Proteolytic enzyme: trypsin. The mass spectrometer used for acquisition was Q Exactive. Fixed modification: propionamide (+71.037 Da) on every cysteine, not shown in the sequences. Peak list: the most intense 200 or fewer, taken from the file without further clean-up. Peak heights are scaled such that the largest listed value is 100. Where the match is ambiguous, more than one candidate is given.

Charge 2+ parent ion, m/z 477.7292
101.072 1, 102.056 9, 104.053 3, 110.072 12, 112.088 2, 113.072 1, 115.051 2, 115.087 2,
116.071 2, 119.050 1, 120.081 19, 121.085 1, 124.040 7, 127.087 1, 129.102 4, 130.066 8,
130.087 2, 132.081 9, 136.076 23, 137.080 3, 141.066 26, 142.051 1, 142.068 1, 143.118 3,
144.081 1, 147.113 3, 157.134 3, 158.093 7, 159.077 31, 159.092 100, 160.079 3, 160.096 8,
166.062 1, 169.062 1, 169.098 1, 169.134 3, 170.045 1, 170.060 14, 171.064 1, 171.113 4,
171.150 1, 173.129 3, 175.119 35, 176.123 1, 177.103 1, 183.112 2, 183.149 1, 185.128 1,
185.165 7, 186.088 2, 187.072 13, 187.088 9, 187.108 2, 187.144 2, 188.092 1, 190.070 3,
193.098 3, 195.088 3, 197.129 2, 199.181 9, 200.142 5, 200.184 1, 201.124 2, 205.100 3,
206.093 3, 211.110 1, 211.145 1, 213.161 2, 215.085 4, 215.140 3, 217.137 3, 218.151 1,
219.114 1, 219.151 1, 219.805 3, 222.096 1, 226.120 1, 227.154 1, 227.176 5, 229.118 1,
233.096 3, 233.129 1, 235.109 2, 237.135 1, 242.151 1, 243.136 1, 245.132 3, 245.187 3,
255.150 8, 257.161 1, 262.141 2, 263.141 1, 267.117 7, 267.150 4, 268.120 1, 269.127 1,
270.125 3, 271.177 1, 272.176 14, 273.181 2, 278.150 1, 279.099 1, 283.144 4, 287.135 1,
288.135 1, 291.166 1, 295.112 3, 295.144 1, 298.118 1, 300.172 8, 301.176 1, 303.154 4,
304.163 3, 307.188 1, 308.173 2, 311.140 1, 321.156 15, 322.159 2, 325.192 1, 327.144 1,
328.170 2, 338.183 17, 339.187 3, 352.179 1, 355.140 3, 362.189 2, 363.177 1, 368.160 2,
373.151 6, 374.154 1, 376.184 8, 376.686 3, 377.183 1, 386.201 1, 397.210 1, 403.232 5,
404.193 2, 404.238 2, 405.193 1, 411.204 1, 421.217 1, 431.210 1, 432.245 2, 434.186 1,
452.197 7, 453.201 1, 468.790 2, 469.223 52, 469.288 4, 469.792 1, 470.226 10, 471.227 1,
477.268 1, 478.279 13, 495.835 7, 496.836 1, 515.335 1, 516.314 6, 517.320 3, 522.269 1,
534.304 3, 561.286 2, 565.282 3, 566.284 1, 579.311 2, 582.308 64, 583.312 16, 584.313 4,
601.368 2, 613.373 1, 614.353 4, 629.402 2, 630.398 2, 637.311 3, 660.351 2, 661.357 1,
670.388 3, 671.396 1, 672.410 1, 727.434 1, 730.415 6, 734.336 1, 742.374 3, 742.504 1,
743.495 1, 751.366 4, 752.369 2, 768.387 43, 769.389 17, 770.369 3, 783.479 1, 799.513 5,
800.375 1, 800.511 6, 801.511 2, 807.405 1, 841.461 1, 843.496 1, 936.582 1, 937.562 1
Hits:
- GEWLMYR: 0.99
Explained intensity: 59%
Observed mass: 953.444 Da
Peak labels: W immonium at 159.09, y(4) at 582.31, y(3) at 469.22, y(5) at 768.39, y(1) at 175.12, a(2) at 159.08, Y immonium at 136.08, y(2) at 338.18, y(5) iso1 at 769.39, y(4) iso1 at 583.31, y(2)-NH3 at 321.16, internal WL-CO at 272.18, b(2) at 187.07, y(3) iso1 at 470.23, E immonium at 102.06, internal WL at 300.17, y(5)-NH3(2+) at 376.18, W immonium iso1 at 160.10, y(1)-NH3 at 158.09, y(3)-NH3 at 452.20, internal MY-CO at 267.12, b(3) at 373.15, y(5)-NH3 at 751.37, y(4)-NH3(2+) at 283.14, y(4) iso2 at 584.31, M immonium at 104.05, Y immonium iso1 at 137.08, internal LM-CO at 217.14, y(4)-NH3 at 565.28, a(2) iso1 at 160.08, internal MY at 295.11, b(3)-H2O at 355.14, y(5)-NH3(2+) iso1 at 376.69, internal LM at 245.13, y(2) iso1 at 339.19, R-NH3 immonium at 112.09, y(2)-NH3 iso1 at 322.16, y(5)-NH3 iso1 at 752.37, internal WL-CO iso1 at 273.18, y(1) iso1 at 176.12, y(3)-NH3 iso1 at 453.20, y(3) iso2 at 471.23, y(4)-NH3 iso1 at 566.28, b(3) iso1 at 374.15, b(2)-H2O at 169.06, internal WLM at 431.21, internal WL iso1 at 301.18, internal MY-CO iso1 at 268.12